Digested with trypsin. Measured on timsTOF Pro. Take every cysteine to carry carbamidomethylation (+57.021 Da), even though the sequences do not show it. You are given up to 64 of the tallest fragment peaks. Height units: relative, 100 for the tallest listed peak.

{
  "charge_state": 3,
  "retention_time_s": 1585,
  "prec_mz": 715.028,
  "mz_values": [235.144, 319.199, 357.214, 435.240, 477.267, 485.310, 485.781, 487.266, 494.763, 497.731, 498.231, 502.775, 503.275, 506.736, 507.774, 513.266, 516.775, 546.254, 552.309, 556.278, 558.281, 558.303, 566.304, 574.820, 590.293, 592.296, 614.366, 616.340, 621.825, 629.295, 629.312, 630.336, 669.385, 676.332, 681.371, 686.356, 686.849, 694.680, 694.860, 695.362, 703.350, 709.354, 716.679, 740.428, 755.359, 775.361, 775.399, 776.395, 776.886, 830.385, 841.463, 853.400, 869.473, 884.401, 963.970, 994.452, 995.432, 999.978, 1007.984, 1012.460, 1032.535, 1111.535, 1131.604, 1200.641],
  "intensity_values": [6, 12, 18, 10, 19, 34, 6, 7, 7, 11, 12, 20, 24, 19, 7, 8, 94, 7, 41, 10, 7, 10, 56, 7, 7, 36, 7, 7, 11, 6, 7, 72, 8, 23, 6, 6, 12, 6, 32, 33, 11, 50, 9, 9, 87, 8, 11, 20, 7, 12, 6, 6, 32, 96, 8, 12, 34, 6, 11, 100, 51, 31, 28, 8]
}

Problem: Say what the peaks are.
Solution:
* 319.199 = y3 +TAK
* 477.267 = y5 +GT
* 592.296 = y6 +D
* 755.359 = y7 +Y
* 884.401 = y8 +E
* 1012.460 = y9 +Q
* 506.736 = y9²⁺
* 1111.535 = y10 +V
* 629.312 = y17³⁺
* 1007.984 = y18²⁺ +E
* 869.473 = b8
* 435.240 = b8²⁺
* 1032.535 = b9 +Y
* 516.775 = b9²⁺
* 1131.604 = b10 +V
* 566.304 = b10²⁺
* 630.336 = b11²⁺ +Q
* 694.860 = b12²⁺ +E
* 776.395 = b13²⁺ +Y
* 994.452 = y9-H2O
* 995.432 = y9-NH3
* 497.731 = y9-H2O²⁺
* 629.295 = y11-NH3²⁺
* 507.774 = b9-H2O²⁺
* 621.825 = b11-NH3²⁺
* 853.400 = b15-H2O²⁺
* 709.354 = p-NH3³⁺
* 498.231 = y9-H2O²⁺ M+1
* 695.362 = b12²⁺ M+1

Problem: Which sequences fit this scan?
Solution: KEIKPSADYVQEYDGTTAK (99%)